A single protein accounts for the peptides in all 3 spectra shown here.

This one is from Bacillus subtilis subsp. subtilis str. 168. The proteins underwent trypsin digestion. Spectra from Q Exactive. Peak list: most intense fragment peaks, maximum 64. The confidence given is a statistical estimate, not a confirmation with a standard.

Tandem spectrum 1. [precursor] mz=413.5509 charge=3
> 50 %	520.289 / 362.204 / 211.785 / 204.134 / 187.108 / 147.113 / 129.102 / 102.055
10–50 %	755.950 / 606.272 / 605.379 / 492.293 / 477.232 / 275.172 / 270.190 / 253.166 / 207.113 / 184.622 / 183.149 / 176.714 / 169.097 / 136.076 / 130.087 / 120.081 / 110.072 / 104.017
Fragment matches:
147.113 y1 +K
275.172 y3 +GA
362.204 y4 +S
477.232 y5 +D
606.272 y6 +E
270.190 b2 +IR
520.289 b4 +YS
129.102 y1-H2O
130.087 y1-NH3
253.166 b2-NH3
492.293 a4
102.055 immonium E
136.076 immonium Y
ID: IRYSLEDSGAK
Reliability: 99%

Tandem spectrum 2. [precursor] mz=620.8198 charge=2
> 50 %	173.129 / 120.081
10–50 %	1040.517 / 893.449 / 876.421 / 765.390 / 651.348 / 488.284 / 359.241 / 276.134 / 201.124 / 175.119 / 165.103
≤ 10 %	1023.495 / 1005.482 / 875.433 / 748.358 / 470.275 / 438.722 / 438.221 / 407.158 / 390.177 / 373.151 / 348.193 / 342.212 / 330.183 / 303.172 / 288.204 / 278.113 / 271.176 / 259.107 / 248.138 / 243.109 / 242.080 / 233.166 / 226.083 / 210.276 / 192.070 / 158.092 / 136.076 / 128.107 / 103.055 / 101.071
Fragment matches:
175.119 y1 +R
288.204 y2 +L
359.241 y3 +A
488.284 y4 +E
651.348 y5 +Y
765.390 y6 +N
893.449 y7 +Q
1040.517 y8 +F
201.124 b2 +SL
348.193 b3 +F
158.092 y1-NH3
271.176 y2-NH3
342.212 y3-NH3
470.275 y4-H2O
748.358 y6-NH3
875.433 y7-H2O
876.421 y7-NH3
438.221 y7-H2O(2+)
1023.495 y8-NH3
330.183 b3-H2O
173.129 a2
243.109 int QN
248.138 int FQ-CO
276.134 int FQ
278.113 int NY
390.177 int FQN
407.158 int NYE
101.071 immonium Q
120.081 immonium F
136.076 immonium Y
438.722 y7-H2O(2+) M+1
ID: SLFQNYEALR
Reliability: 99%

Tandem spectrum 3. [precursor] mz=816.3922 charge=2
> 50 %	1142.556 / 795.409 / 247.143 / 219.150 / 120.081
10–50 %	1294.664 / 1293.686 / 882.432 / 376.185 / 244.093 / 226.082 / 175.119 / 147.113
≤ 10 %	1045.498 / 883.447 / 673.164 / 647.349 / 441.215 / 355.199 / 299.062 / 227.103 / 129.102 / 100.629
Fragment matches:
147.113 y1 +K
441.215 y3 +MY
795.409 y7
882.432 y8 +S
1045.498 y9 +Y
1142.556 y10 +P
247.143 b2 +FV
376.185 b3 +E
129.102 y1-H2O
219.150 a2
226.082 int EN-H2O
244.093 int EN
355.199 int PGSL
120.081 immonium F
ID: FVENPYSPGSLMYK
Reliability: 99%

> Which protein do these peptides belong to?
Surfactin synthase subunit 2 (srfAB, Q04747).